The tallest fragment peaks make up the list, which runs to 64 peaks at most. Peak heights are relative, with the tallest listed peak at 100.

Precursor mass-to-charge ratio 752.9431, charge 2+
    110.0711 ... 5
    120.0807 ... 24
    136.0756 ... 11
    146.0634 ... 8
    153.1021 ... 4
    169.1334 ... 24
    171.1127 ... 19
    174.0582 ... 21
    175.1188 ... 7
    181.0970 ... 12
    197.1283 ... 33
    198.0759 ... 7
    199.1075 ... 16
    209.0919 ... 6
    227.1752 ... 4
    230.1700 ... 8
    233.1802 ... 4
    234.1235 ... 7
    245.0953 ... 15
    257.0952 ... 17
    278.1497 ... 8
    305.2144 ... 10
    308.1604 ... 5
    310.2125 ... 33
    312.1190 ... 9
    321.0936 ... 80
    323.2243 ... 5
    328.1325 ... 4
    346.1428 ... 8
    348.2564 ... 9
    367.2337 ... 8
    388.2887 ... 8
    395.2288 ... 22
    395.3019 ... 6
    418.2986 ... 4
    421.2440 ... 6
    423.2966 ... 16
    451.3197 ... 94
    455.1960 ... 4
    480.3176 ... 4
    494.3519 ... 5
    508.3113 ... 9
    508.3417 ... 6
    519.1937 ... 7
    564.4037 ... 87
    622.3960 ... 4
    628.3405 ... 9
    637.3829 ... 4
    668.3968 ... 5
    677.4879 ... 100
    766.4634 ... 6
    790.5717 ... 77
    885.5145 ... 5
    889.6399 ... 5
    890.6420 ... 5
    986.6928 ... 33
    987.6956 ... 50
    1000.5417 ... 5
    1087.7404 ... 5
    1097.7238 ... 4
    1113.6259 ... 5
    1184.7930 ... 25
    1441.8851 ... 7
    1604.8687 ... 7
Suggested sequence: [Acetyl]-MM[Oxidation]PTPVILLK[TMTpro]
How sure: 95%
Not ruled out: none close
Modified residues: acetylation on the N-terminus, oxidation on M2 and a TMTpro tag on K10
Mass error: -0.9 ppm
Order taken from the database: none
Assigned peaks: [(677.49, "y3"), (451.32, "y1"), (564.40, "y2"), (321.09, "b2"), (790.57, "y4"), (310.21, "PVI internal"), (197.13, "PV internal"), (986.69, "y6"), (1184.79, "y8"), (169.13, "PV-CO internal"), (395.23, "PTPV internal"), (174.06, "b1"), (171.11, "PT-CO internal"), (257.10, "b2-CH4SO"), (423.30, "PVIL internal"), (199.11, "PT internal"), (245.10, "M[Oxidation]P internal"), (181.10, "PT-H2O internal"), (305.21, "cleaved tag"), (508.31, "PTPVI internal"), (346.14, "M[Oxidation]PT internal"), (146.06, "a1"), (519.19, "b4"), (889.64, "y5"), (1087.74, "y7"), (455.20, "b4-CH4SO"), (227.18, "IL internal"), (328.13, "M[Oxidation]PT-H2O internal")]

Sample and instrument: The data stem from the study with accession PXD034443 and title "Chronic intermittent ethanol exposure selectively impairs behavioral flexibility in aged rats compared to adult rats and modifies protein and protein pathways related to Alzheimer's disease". Sample from Rattus norvegicus. Sample details: material: hippocampus; time: young adult (8 weeks old at start); tmt mix: ethanol gavage and water gavage rats; fraction: 17. The protein sample was treated with trypsin for digestion. The instrument used was Q Exactive HF.